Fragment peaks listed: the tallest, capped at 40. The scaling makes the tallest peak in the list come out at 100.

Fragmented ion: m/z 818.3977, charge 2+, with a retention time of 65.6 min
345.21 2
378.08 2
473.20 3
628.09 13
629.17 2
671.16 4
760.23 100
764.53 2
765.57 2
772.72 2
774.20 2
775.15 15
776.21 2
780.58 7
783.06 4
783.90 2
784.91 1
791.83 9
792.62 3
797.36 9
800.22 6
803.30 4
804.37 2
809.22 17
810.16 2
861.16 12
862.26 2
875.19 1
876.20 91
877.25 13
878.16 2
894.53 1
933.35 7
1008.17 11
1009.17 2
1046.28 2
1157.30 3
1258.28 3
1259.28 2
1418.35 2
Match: [TMT6plex]-DPSVFTPPSTC[Carbamidomethyl]QA
Confidence: very strong, 99%
Mods: a TMT 6/10/11-plex tag on the N-terminus and carbamidomethylation on C11 | Elemental formula: C68[13C]4H111N16[15N]O24S | Precursor error: -0.3 ppm | Matched intensity: 79% | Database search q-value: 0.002 | Protein's organism: Mus musculus | Observed mass: 1634.781 Da | Residues whose order the peaks leave open: D1-V4, P7-S9, C11-A13
Fragment ions: y7 (760.23) | b6 (876.20) | precursor-H2O++ (809.22) | b5 (775.15) | b6 isotope (877.25) | b4 (628.09) | y8 (861.16) | y9 (1008.17) | b10 (1258.28) | b9 (1157.30) | b4 isotope (629.17) | y3 (378.08) | y9 isotope (1009.17) | b10 isotope (1259.28) | b5 isotope (776.21) | y8 isotope (862.26)

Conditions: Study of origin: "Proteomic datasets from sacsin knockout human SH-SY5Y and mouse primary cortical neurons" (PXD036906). Sample organism: Mus musculus. The digestion used trypsin. The technique used to fragment the peptides was CID. Fragments were measured at unit resolution, so match them within 0.5 m/z.